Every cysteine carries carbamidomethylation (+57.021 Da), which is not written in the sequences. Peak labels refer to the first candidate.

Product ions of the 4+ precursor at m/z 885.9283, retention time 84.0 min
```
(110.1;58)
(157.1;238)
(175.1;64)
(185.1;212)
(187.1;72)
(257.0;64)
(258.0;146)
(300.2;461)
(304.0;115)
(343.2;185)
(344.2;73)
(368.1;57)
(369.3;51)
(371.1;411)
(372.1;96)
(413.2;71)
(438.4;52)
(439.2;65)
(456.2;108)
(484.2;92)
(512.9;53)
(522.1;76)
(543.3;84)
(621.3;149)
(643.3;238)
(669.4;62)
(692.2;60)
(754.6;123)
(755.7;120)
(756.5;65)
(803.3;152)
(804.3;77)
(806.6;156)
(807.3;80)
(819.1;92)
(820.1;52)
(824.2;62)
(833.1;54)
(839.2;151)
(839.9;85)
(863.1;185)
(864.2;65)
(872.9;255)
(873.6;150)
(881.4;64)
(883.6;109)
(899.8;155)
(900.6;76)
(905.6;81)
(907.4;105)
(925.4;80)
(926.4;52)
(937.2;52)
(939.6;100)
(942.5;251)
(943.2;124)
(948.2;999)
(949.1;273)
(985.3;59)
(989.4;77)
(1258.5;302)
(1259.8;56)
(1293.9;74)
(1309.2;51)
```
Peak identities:
- 110.1: Imm-H
- 157.1: a2 or y1-H2O
- 175.1: y1
- 185.1: b2
- 300.2: b3
- 304.0: y2
- 343.2: a4
- 371.1: b4
- 372.1: b4 isotope
- 456.2: a5
- 484.2: b5
- 543.3: a6
- 643.3: y5
- 803.3: y6
- 804.3: y6 isotope
- 806.6: y12++ or y20+++
- 839.2: y21+++
- 872.9: b17++
- 881.4: parent-H2O++++
- 905.6: y23+++
- 948.2: y15++ or y24+++
- 989.4: y7
- 1258.5: y21++
Proposed sequence: LADAISQQQAPSHSLVPGETHQQQWCPLEER (very high)
Molecular formula: C151H234N46O51S
Explained intensity: 55%
Bonds covered: 12 of 30
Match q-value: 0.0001
Protein: Kielin/chordin-like protein (Kcp, Q3U492)
Neutral mass: 3539.684 Da

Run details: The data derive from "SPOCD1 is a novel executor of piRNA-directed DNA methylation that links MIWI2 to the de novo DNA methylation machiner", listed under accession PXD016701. The sample was obtained from Mus musculus. Conditions of this sample: material: foetal testis; time: embryonic day 16.5; genotype: Spocd1 HA-tagged (Spocd1HA/+); treatment: benzonase; extract: anti-HA immunoprecipitation. Digest: trypsin. How were the spectra acquired? On Orbitrap Fusion Lumos, using HCD. Low-resolution MS/MS; allow 0.5 m/z on fragment masses.